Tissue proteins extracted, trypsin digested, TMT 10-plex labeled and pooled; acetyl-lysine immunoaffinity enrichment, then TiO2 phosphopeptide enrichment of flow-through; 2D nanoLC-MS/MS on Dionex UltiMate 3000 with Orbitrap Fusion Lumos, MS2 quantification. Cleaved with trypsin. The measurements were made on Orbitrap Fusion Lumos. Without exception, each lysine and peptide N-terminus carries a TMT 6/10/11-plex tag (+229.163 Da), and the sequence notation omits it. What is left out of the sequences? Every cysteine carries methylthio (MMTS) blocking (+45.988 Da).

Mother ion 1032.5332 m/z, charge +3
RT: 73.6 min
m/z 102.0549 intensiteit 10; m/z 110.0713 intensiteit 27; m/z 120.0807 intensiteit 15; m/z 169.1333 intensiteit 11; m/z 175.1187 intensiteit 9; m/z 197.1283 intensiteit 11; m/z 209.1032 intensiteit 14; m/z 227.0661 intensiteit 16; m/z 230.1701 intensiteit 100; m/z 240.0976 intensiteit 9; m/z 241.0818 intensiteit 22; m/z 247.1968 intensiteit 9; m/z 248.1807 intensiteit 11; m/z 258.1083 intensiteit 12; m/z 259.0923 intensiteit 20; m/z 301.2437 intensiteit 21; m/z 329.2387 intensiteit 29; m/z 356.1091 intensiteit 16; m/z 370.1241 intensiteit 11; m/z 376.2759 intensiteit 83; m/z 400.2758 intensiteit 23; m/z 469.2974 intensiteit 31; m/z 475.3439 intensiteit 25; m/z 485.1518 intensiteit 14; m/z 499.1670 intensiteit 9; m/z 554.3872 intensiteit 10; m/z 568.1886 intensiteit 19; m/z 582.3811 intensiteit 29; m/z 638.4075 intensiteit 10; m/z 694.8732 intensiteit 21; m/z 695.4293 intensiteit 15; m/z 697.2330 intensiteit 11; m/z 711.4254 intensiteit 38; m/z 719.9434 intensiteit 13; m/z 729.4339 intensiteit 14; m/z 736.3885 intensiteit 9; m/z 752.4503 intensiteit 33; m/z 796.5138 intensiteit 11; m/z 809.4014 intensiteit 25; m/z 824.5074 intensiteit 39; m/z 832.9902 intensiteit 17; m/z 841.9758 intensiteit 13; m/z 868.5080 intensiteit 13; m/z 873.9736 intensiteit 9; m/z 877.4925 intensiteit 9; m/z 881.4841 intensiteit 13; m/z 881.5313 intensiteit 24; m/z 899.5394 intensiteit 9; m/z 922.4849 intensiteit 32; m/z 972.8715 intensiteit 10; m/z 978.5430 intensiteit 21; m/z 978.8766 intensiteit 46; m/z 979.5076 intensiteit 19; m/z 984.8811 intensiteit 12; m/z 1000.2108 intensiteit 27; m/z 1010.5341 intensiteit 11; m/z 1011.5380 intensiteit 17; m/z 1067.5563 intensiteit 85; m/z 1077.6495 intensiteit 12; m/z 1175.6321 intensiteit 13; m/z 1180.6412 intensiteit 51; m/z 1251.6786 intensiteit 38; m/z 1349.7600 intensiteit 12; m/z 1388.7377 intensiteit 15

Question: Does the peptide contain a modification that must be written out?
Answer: Yes; phosphorylation on S3 and oxidation on M14.

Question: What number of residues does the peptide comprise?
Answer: It has 25 residues.

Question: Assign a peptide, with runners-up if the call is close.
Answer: VAS[Phospho]IEIGPVSGQIM[Oxidation]HAIGEEGGYVK (0.99)

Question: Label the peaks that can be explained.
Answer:
376.2759 → y1
475.3439 → y2
638.4075 → y3
695.4293 → y4
752.4503 → y5
1010.5341 → y7
1067.5563 → y8
1180.6412 → y9
1251.6786 → y10
1388.7377 → y11
694.8732 → y11 2+
329.2387 → b1
400.2758 → b2
809.4014 → b5
922.4849 → b6
979.5076 → b7
1175.6321 → b9
469.2974 → b3-H3PO4
582.3811 → b4-H3PO4
711.4254 → b5-H3PO4
824.5074 → b6-H3PO4
881.5313 → b7-H3PO4
1077.6495 → b9-H3PO4
1349.7600 → b12-H3PO4
873.9736 → b15-H3PO4 2+
301.2437 → a1
169.1333 → PV-CO internal
197.1283 → PV internal
209.1032 → HA internal
241.0818 → EE-H2O internal
259.0923 → EE internal
102.0549 → immonium E
110.0713 → immonium H
230.1701 → intact tag

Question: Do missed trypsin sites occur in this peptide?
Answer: No.

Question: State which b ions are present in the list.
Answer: b1, b2, b5, b6, b7 and b9.

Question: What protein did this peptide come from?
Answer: Titin (Ttn, A2ASS6), residues 33351 to 33375.